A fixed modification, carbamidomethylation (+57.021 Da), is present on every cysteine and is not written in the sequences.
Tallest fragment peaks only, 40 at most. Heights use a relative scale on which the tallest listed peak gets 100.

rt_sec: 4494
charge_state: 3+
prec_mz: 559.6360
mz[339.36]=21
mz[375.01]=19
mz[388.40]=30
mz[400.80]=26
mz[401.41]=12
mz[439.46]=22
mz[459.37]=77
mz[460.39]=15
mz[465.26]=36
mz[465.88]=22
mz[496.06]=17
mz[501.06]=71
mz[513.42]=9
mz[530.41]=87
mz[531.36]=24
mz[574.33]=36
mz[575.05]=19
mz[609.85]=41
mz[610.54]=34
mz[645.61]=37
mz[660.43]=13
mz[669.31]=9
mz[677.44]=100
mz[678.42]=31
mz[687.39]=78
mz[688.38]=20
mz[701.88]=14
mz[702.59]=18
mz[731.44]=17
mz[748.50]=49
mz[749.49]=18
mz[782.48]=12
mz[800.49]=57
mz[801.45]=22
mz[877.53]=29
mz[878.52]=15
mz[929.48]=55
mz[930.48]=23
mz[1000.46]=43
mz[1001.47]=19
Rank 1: LSDEELIEAFAALQK
Estimated confidence: 99%
Mods: none | Formula: C75H121N17O26 | Theoretical neutral mass: 1675.8669 Da | Precursor mass error: +11.5 ppm | Backbone bonds with an ion: 8 of 14 | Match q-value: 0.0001
Assignments:
339.36 y6++
375.01 y7++
388.40 y3
400.80 b7++
439.46 y8++
459.37 y4
460.39 y4 iso1
465.26 b8++
496.06 y9++
501.06 b9++
513.42 y5-NH3
530.41 y5
531.36 y5 iso1
574.33 b5 or b10++
609.85 b11++
645.61 b12++
660.43 y6-NH3
669.31 b6-H2O
677.44 y6
678.42 y6 iso1
687.39 b6
688.38 b6 iso1
701.88 b13++
731.44 y7-NH3
748.50 y7
749.49 y7 iso1
782.48 y14++ or b7-H2O
800.49 b7
801.45 b7 iso1
877.53 y8
878.52 y8 iso1
929.48 b8
930.48 b8 iso1
1000.46 b9
1001.47 b9 iso1

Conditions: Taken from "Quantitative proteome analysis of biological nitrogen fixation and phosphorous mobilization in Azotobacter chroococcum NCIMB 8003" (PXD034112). Experimental condition: organism: Azotobacter chroococcum; strain: NCIMB 8003; material: cells. Digestion of the proteins employed trypsin. Setup: Orbitrap Fusion, CID. The fragment scans are low resolution (about ±0.5 m/z).